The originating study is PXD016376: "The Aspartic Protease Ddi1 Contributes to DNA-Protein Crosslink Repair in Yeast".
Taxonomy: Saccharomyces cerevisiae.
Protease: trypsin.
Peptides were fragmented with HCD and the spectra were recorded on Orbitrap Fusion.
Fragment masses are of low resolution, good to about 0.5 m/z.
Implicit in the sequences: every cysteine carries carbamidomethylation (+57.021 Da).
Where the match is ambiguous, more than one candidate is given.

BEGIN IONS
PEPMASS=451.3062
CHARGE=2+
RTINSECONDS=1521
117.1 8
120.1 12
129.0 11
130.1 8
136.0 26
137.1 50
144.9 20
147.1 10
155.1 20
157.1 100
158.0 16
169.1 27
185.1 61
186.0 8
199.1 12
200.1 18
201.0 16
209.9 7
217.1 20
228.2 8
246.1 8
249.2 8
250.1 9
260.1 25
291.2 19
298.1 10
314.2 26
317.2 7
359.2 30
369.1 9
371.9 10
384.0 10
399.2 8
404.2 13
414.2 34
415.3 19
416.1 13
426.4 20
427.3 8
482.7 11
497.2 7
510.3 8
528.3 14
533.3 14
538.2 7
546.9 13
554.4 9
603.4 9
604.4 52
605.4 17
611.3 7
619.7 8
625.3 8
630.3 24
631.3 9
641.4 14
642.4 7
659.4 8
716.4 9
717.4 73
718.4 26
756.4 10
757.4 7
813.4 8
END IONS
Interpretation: ALIAEIK(+8.01)K(+8.01) - 0.50; ALLAEIK(+8.01)K(+8.01) - 0.50
Mass alone cannot separate the I and L versions.
Neutral mass: 900.598 Da
Peak assignments, assuming the first: 137.1 (y1-H2O), 155.1 (y1), 157.1 (a2), 185.1 (b2), 291.2 (y2), 298.1 (b3), 359.2 (y6(2+)), 369.1 (b4), 404.2 (y3), 533.3 (y4), 604.4 (y5), 605.4 (y5+i), 611.3 (b6), 717.4 (y6), 718.4 (y6+i)